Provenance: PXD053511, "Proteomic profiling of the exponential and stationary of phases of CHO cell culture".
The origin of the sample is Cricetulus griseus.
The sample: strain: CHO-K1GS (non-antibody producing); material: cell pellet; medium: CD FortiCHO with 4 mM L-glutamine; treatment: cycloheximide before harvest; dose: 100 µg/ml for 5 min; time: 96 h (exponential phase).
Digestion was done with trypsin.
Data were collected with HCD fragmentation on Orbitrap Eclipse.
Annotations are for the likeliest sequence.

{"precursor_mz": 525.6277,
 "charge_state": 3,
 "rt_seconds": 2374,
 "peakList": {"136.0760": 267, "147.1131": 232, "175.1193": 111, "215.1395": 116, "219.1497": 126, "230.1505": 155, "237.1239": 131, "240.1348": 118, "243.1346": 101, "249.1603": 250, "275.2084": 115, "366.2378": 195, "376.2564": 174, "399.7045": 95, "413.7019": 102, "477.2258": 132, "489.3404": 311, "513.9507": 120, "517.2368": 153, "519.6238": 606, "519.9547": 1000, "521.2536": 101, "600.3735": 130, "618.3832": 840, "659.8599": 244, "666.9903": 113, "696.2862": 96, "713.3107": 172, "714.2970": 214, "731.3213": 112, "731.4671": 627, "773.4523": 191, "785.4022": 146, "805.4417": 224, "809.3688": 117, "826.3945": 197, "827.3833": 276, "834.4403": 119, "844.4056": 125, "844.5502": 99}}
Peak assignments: 147.11 [y1], 275.21 [y2], 376.26 [y3], 489.34 [y4], 618.38 [y5], 731.47 [y6], 366.24 [y6(2+)], 844.55 [y7], 659.86 [y11(2+)], 731.32 [b6], 844.41 [b7], 600.37 [y5-H2O], 240.13 [b2-NH3], 713.31 [b6-H2O], 714.30 [b6-NH3], 826.39 [b7-H2O], 827.38 [b7-NH3], 413.70 [b7-H2O(2+)], 519.62 [prec-H2O(3+)], 519.95 [prec-NH3(3+)], 215.14 [IT internal], 230.15 [KT internal], 243.13 [EL internal]
Rank 1: QKTEDELLEITKK
Certainty: confident, 99%
Next best: nothing close
Molecular formula: C68H119N17O25 | Monoisotopic mass: 1573.8563 Da | Bonds covered: 8 of 12 | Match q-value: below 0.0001 | Order not shown by the fragments: Q1-K2, T3-E6